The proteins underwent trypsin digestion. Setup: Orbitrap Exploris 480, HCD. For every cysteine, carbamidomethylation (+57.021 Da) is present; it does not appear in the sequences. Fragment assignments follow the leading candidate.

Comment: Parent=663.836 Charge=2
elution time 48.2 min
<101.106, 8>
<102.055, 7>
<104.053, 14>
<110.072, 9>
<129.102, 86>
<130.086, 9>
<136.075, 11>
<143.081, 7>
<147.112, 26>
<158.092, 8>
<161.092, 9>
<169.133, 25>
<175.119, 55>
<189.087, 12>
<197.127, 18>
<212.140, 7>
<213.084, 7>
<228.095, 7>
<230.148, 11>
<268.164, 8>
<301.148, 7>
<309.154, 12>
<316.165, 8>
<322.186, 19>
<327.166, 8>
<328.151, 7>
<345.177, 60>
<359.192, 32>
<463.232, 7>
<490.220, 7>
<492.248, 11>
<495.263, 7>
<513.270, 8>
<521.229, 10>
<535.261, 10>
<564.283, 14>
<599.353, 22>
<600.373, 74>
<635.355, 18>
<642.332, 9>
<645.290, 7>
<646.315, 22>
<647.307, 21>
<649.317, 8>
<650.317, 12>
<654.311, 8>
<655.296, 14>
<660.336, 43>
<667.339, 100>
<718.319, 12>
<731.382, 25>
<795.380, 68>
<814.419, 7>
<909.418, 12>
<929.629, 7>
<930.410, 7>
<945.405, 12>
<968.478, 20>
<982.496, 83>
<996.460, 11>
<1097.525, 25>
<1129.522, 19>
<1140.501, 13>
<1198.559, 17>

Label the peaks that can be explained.
147.112 -> y1 +K, 359.192 -> y3 +PD, 667.339 -> y6 +PPN, 814.419 -> y7 +F, 982.496 -> y9 +PA, 1097.525 -> y10 +D, 1198.559 -> y11 +T, 230.148 -> b2 +KT, 345.177 -> b3 +D, 513.270 -> b5 +PA, 660.336 -> b6 +F, 968.478 -> b9 +PPN, 129.102 -> y1-H2O, 130.086 -> y1-NH3, 650.317 -> y6-NH3, 212.140 -> b2-H2O, 327.166 -> b3-H2O, 328.151 -> b3-NH3, 495.263 -> b5-H2O, 642.332 -> b6-H2O, 101.106 -> a1, 309.154 -> int. PPN, 316.165 -> int. PAF

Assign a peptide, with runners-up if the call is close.
KTDPAFPPNPDK
ID confidence: 99%
Likely co-fragmented peptide: STGSSNPYNM[Oxidation]VR, charge 2, m/z 664.80; its peaks: 175.119 -> y1, 189.087 -> b2, 535.261 -> y4, 795.380 -> y6, 909.418 -> y7, 996.460 -> y8, 1140.501 -> y10